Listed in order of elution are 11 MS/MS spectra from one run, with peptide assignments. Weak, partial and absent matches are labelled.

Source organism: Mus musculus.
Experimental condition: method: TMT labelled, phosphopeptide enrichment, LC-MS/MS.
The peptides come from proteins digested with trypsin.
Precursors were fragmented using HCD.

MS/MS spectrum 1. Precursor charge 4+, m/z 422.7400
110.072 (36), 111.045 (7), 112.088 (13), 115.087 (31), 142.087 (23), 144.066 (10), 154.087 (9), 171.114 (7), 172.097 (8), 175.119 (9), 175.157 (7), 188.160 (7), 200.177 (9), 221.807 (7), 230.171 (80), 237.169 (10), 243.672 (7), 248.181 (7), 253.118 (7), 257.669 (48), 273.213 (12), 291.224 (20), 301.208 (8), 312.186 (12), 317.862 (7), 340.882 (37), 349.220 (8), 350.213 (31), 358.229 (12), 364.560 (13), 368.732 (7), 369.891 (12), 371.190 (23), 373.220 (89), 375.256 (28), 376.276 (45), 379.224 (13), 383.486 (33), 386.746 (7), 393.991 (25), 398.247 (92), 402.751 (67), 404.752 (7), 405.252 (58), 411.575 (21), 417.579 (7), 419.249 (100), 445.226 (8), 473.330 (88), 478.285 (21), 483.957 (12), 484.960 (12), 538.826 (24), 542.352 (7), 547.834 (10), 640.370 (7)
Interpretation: [TMT6plex]-AGRPSRPPS[Phospho]PK[TMT6plex]
Est. probability: 0.30
Runners-up: n/a
Ions assigned:
110.072 36 ?
111.045 7 ?
112.088 13 R-NH3 immonium
115.087 31 ?
142.087 23 ?
144.066 10 ?
154.087 9 ?
171.114 7 ?
172.097 8 ?
175.119 9 ?
175.157 7 ?
188.160 7 ?
200.177 9 ?
221.807 7 ?
230.171 80 cleaved tag
237.169 10 y2++
243.672 7 ?
248.181 7 ?
253.118 7 ?
257.669 48 b3++
273.213 12 a1
291.224 20 ?
301.208 8 b1
312.186 12 ?
317.862 7 b7+++
340.882 37 ?
349.220 8 ?
350.213 31 b8+++
358.229 12 b2
364.560 13 ?
368.732 7 y5-H3PO4++
369.891 12 ?
371.190 23 ?
373.220 89 ?
375.256 28 ?
376.276 45 y1
379.224 13 ?
383.486 33 ?
386.746 7 ?
393.991 25 ?
398.247 92 precursor-H3PO4++++
402.751 67 ?
404.752 7 ?
405.252 58 ?
411.575 21 ?
417.579 7 ?
419.249 100 b6-NH3++
445.226 8 ?
473.330 88 y2
478.285 21 ?
483.957 12 ?
484.960 12 ?
538.826 24 y8-H3PO4++
542.352 7 y3-H3PO4
547.834 10 ?
640.370 7 ?

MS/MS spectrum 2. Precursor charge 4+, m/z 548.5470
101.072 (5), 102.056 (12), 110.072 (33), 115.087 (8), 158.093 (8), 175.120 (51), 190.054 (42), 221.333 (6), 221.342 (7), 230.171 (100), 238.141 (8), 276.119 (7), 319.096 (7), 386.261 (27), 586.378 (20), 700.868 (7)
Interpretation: unknown

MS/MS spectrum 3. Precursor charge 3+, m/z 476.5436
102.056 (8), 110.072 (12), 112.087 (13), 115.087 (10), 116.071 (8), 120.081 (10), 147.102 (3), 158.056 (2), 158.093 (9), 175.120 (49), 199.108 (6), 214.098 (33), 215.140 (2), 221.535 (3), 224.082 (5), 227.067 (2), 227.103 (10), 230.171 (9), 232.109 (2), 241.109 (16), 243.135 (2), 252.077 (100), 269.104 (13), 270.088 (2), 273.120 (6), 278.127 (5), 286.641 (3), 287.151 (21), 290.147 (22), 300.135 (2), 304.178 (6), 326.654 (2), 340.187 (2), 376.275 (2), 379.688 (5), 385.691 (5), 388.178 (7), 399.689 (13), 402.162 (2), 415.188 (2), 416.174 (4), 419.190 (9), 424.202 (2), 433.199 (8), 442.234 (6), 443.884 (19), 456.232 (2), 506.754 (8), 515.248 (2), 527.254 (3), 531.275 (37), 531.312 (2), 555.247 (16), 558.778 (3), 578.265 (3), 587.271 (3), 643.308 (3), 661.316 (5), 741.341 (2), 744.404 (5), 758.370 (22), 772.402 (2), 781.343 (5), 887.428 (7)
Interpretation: unidentified

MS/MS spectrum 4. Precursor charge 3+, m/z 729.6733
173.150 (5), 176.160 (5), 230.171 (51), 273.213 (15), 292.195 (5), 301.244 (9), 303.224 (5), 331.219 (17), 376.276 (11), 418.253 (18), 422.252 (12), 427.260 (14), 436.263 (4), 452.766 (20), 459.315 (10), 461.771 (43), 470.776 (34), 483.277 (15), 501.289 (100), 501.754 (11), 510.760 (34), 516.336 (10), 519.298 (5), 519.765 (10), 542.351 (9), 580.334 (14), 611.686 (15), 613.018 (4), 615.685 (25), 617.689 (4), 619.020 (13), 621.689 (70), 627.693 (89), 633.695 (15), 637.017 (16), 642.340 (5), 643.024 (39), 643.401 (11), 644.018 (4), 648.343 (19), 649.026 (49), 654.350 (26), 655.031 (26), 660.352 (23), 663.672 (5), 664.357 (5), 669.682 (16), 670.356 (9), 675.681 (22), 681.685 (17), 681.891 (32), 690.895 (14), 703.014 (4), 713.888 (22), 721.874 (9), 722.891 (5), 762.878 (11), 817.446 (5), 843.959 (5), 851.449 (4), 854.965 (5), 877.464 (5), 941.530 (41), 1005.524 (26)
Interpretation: no peptide assigned

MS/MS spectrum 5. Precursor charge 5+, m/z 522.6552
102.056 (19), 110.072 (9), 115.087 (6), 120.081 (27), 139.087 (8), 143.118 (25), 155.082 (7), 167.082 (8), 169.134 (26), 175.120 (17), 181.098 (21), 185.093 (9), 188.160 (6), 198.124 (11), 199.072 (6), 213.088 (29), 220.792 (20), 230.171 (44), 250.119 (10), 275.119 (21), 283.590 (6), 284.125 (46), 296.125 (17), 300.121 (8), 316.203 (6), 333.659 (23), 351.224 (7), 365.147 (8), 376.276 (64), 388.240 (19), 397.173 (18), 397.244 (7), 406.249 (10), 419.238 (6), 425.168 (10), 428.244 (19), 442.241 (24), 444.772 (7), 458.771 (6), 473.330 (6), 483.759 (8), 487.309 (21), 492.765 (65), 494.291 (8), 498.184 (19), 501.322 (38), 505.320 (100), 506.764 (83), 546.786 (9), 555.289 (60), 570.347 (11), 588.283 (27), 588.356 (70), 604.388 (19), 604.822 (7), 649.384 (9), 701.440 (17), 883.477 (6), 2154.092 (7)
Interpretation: no confident match

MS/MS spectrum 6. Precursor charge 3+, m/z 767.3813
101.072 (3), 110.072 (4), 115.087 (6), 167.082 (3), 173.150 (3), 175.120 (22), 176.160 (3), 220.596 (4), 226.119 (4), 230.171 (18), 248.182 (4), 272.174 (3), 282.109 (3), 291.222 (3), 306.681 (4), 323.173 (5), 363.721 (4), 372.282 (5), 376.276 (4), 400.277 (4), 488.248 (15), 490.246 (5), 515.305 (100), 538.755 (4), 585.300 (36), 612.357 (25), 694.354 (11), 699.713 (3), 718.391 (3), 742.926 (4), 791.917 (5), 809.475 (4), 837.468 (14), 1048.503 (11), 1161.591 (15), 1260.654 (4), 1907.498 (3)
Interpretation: unidentified

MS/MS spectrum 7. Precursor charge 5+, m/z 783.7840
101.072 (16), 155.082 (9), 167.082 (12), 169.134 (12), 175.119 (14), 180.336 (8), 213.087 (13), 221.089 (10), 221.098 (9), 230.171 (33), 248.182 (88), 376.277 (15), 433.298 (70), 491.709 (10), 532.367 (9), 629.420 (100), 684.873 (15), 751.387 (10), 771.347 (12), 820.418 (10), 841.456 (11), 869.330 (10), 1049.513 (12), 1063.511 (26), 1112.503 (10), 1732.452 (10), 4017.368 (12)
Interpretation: [TMT6plex]-DGS[Phospho]GENLAASQERLPSDGELPDPGPC[Carbamidomethyl]AQQPVGK[TMT6plex]
Est. probability: 0.60
Runners-up: n/a
Ions assigned:
101.072 16 Q immonium
155.082 9 internal PG
167.082 12 ?
169.134 12 ?
175.119 14 ?
180.336 8 ?
213.087 13 internal PD
221.089 10 ?
221.098 9 ?
230.171 33 cleaved tag
248.182 88 ?
376.277 15 y1
433.298 70 y2
491.709 10 ?
532.367 9 y3
629.420 100 y4
684.873 15 ?
751.387 10 ?
771.347 12 b6-H3PO4
820.418 10 b14-H3PO4++
841.456 11 ?
869.330 10 b6
1049.513 12 ?
1063.511 26 ?
1112.503 10 ?
1732.452 10 ?
4017.368 12 ?

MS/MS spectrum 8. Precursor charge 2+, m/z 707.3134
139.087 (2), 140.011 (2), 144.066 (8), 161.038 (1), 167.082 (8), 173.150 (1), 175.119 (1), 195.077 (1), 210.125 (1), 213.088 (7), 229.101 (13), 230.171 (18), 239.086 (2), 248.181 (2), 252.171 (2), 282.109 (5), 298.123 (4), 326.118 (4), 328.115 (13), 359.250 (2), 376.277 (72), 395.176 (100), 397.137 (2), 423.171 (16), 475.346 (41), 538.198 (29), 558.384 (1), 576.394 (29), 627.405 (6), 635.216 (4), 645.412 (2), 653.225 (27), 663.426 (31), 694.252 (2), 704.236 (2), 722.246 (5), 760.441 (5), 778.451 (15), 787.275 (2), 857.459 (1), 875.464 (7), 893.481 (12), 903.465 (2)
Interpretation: unassigned

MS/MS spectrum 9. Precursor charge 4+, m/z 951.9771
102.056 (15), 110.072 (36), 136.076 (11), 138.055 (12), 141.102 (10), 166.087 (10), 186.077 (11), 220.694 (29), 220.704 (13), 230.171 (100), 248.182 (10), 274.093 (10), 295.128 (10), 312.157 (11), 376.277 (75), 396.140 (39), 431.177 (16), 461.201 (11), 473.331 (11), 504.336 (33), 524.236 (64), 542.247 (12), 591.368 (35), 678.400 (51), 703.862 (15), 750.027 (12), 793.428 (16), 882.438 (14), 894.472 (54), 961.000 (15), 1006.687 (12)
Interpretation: no confident match

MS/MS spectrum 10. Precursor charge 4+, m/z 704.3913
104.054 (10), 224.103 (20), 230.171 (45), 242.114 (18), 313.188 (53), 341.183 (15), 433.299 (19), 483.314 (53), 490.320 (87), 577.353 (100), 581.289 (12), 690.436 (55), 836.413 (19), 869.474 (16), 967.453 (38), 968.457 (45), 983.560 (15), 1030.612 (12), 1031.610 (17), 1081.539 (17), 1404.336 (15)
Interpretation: unknown

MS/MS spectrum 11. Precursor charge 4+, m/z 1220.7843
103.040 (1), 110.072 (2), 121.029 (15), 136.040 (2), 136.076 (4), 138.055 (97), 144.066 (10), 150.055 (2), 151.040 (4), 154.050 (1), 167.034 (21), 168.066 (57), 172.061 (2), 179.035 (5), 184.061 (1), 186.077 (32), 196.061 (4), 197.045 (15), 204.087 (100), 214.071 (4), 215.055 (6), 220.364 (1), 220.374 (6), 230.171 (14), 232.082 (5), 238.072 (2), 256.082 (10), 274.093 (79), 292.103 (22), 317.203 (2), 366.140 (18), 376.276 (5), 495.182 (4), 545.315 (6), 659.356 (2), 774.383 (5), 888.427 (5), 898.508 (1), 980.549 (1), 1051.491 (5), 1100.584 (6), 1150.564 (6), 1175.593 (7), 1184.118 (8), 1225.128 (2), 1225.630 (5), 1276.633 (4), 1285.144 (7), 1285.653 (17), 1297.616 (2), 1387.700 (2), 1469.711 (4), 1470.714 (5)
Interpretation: no peptide assigned